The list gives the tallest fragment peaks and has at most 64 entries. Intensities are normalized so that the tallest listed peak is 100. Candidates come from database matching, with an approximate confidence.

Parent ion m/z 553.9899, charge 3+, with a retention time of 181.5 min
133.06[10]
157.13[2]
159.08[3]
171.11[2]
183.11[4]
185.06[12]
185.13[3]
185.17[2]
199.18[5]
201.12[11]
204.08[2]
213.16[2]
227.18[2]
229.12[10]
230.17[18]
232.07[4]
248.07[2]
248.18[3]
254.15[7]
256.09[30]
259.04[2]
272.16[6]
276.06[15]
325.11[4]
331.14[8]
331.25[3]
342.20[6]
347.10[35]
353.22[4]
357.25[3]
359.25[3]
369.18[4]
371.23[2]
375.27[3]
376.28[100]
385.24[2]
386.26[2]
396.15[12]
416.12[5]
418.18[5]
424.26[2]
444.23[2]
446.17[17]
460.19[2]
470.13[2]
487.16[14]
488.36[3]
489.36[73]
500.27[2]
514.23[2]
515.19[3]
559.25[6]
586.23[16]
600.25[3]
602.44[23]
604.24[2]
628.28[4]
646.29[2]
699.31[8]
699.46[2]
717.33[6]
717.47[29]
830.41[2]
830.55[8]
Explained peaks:
376.28: y1
489.36: y2
347.10: b3
717.47: y4
602.44: y3
230.17: intact tag
446.17: b4
276.06: b2
201.12: LS internal
229.12: ID internal
331.14: C(cam)AV internal
830.55: y5
699.31: b7-H2O
254.15: LSA-H2O internal
272.16: LSA internal
342.20: IID internal
559.25: b5
717.33: b7
199.18: II-CO internal
418.18: a4
183.11: LS-H2O internal
628.28: b6-H2O
232.07: C(cam)A internal
159.08: SA internal
359.25: y1-NH3
185.13: AI internal
227.18: II internal
157.13: AI-CO internal
171.11: AV internal
385.24: LSAI internal
646.29: b6
248.07: a2
444.23: C(cam)AVL internal
185.17: VL-CO internal
204.08: C(cam)A-CO internal
371.23: AVLS internal
830.41: b8
699.46: y4-H2O
213.16: VL internal
Assignment: DC(cam)AVLSAIIDLIK(tmt)
Estimated probability: 0.99
Modified residues: carbamidomethylation on C2 and a TMT 6/10/11-plex tag on K13
Molecular formula: C71[13C]4H131N16[15N]O22S
Monoisotopic mass: 1658.9480 Da
Share of listed intensity explained: 75%
Bonds covered: 11 of 12
Species: Homo sapiens
Order taken from the database: D1-C2

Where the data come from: The sample comes from Homo sapiens. Experimental condition: material: lung tissue; clinical group: never-smoker lung adenocarcinoma without EGFR or ALK alteration; extract: tryptic peptides, high-pH reversed-phase fraction, global proteome; fraction: 12. Proteins were cut into peptides with trypsin. Instrument used: Q Exactive. Fragmentation used: HCD.